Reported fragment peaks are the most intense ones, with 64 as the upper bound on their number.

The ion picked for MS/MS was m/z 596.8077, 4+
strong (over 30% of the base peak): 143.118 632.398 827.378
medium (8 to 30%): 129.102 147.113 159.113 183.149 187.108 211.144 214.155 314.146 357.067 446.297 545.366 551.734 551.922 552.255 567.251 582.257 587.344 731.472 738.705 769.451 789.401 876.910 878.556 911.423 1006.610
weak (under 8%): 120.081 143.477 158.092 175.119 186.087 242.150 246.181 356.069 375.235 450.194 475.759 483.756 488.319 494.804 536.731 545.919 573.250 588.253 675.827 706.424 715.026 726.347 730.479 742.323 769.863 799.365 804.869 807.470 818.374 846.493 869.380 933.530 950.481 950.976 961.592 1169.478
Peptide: [Carbamidomethyl]-IADKNADDRFFTSDVSVSLVK
Assignment confidence: 75%
Next best: IADK[Carbamidomethyl]NADDRFFTSDVSVSLVK (5%)
The peaks do not settle the modification site.
Observed mass: 2383.202 Da
Annotated peaks for the first candidate:
147.113: y1
246.181: y2
446.297: y4
545.366: y5
632.398: y6
731.472: y7
846.493: y8
933.530: y9
950.481: y17²⁺
715.026: y19³⁺
738.705: y20³⁺
242.150: b2
675.827: b11²⁺
726.347: b12²⁺
769.863: b13²⁺
827.378: b14²⁺
551.922: b14³⁺
876.910: b15²⁺
129.102: y1-H2O
818.374: b14-H2O²⁺
911.423: b16-H2O²⁺
143.118: a1
214.155: a2
158.092: internal NA-CO
159.113: internal VS-CO
186.087: internal NA
187.108: internal VS
120.081: imm. F
552.255: b14³⁺ 13C
950.976: y17²⁺ 13C

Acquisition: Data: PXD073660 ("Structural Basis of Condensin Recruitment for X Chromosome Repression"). The sample was sourced from Caenorhabditis elegans. Sample details: treatment: BS3 cross-linking; dose: 0.5 mM BS3; extract: in-gel trypsin digest of cross-linked bands. Proteins were subjected to digestion with trypsin. Acquisition instrument: Orbitrap Ascend.